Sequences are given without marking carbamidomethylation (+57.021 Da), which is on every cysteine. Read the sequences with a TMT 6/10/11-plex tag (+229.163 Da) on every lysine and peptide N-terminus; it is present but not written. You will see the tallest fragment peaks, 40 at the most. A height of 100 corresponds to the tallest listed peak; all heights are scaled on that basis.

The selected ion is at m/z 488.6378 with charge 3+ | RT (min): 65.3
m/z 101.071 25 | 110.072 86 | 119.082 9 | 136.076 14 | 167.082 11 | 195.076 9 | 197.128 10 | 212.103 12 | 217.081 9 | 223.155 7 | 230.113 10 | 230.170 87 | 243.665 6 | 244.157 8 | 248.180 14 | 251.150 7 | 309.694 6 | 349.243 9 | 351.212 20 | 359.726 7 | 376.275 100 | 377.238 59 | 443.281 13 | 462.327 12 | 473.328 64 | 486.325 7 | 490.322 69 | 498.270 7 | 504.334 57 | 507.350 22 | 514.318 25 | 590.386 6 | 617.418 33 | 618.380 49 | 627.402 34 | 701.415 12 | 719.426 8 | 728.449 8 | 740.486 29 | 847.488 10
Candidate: FLQTQLQK
Reliability: 99%
Elemental formula: C62[13C]8H116N14[15N]2O17
Matched intensity: 58%
Source protein: Kelch-like ECH-associated protein 1 (Keap1, Q9Z2X8)
Species: Mus musculus
Measured neutral mass: 1462.892 Da
Assigned peaks: 101.071 imm Q, 212.103 int. QT-H2O, 230.113 int. QT, 230.170 cleaved tag, 244.157 y2-NH3++, 349.243 a1, 376.275 y1, 377.238 b1, 462.327 a2, 486.325 y2-H2O, 490.322 b2, 504.334 y2, 590.386 a3, 617.418 y3, 618.380 b3, 701.415 b4-H2O, 719.426 b4, 728.449 y4-NH3, 847.488 b5

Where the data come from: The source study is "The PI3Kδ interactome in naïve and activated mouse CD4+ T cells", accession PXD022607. Species: Mus musculus. Conditions of this sample: material: CD4+ T cell blasts; extract: streptavidin affinity purification; mixed: p110δ-AviTag vs control pull-down, unstimulated vs TCR-stimulated. Cleaved with trypsin. The instrument in this experiment was Q Exactive Plus; ions were fragmented by HCD.